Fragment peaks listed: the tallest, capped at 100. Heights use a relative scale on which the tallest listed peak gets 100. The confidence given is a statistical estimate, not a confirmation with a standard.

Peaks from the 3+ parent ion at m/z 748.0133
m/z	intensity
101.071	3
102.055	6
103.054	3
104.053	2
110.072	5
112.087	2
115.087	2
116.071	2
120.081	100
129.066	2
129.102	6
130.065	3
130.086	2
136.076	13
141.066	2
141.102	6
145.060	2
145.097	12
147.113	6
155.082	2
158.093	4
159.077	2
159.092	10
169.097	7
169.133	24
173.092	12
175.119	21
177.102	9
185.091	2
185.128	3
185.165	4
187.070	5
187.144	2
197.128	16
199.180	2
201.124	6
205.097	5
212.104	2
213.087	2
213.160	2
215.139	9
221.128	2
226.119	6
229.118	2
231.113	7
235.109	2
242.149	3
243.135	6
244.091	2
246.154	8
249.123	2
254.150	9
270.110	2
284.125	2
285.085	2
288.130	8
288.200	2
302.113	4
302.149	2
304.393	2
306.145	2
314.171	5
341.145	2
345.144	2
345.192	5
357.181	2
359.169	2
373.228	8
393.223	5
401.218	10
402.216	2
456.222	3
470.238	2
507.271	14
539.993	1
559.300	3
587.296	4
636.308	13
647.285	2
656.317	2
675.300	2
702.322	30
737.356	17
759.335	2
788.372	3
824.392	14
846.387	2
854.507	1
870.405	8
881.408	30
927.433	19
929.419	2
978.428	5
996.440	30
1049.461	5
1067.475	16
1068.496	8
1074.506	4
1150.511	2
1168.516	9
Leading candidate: PVGFWDPAGFTADGSTENFAR 99%
Calculated mass: 2241.0127 Da; Matched intensity: 77%; Backbone bonds with an ion: 18 of 20; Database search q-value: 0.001; Precursor neutral mass: 2241.018 Da; Order not shown by the fragments: P1-V2, P7-A8
Marked peaks: {"y(1)": 175.119, "y(2)": 246.154, "y(3)": 393.223, "y(4)": 507.271, "y(5)": 636.308, "y(6)": 737.356, "y(7)": 824.392, "y(8)": 881.408, "y(9)": 996.440, "y(10)": 1067.475, "y(11)": 1168.516, "b(2)": 197.128, "b(3)": 254.150, "b(4)": 401.218, "b(5)": 587.296, "b(6)": 702.322, "b(8)": 870.405, "b(9)": 927.433, "b(10)": 1074.506, "y(1)-NH3": 158.093, "y(9)-H2O": 978.428, "y(10)-H2O": 1049.461, "y(11)-H2O": 1150.511, "a(2)": 169.133, "a(5)": 559.300, "int. AG-CO": 101.071, "int. AG": 129.066, "int. PA-CO": 141.102, "int. GS": 145.060, "int. TA-CO": 145.097, "int. TA-H2O": 155.082, "int. AD-CO": 159.077, "int. PA": 169.097, "int. TA": 173.092, "int. GF-CO": 177.102, "int. DP-CO": 185.091, "int. AD": 187.070, "int. GF": 205.097, "int. DP": 213.087, "int. FT-CO": 221.128, "int. PAG": 226.119, "int. FT-H2O": 231.113, "int. EN": 244.091, "int. FT": 249.123, "int. DPA": 284.125, "int. WD": 302.113, "int. GFT": 306.145, "int. DPAG": 341.145, "imm(E)": 102.055, "imm(R-NH3)": 112.087, "imm(F)": 120.081, "imm(W)": 159.092}

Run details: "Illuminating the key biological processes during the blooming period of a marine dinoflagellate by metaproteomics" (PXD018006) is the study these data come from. The sample comes from Prorocentrum donghaiense. The proteins were cleaved with trypsin. The instrument was Q Exactive HF, and the fragmentation method was HCD.